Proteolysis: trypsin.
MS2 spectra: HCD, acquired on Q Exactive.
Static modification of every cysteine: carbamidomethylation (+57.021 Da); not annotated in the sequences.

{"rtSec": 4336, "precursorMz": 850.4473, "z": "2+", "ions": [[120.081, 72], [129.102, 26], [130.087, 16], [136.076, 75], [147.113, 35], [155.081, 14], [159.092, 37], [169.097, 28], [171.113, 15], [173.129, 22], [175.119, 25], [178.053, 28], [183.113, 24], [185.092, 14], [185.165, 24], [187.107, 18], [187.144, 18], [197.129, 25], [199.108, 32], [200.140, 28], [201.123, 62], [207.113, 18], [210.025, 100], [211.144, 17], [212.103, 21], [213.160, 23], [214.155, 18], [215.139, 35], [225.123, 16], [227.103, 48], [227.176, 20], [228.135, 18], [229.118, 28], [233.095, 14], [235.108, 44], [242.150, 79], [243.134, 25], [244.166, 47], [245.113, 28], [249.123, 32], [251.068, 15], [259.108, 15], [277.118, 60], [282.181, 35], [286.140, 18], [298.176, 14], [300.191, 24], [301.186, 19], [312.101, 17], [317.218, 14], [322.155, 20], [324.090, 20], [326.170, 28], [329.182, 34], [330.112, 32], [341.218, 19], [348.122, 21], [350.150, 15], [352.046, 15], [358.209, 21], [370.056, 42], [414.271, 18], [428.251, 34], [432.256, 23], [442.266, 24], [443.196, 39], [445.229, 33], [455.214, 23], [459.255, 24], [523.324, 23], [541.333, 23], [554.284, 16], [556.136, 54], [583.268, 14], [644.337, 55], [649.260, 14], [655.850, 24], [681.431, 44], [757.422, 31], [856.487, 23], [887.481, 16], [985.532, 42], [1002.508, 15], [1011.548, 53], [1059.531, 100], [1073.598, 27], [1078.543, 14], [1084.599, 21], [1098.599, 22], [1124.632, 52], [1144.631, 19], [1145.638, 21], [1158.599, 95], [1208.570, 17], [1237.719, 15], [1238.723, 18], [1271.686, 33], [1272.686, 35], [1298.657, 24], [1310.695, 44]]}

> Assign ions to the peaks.
175.119: y1
432.256: y4
644.337: y6
757.422: y7
856.487: y8
985.532: y9
1084.599: y10
1310.695: y12
655.850: y12(2+)
277.118: b2
358.209: y3-NH3
259.108: b2-H2O
249.123: a2
120.081: F immonium

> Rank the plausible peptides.
EFLPEVEVLPDGTVR - 0.99

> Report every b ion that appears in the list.
b2.

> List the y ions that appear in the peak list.
y1, y4, y6, y7, y8, y9, y10 and y12.

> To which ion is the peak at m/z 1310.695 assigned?
m/z 1310.695 = y12; the last 12 residues (PEVEVLPDGTVR), charge 1+.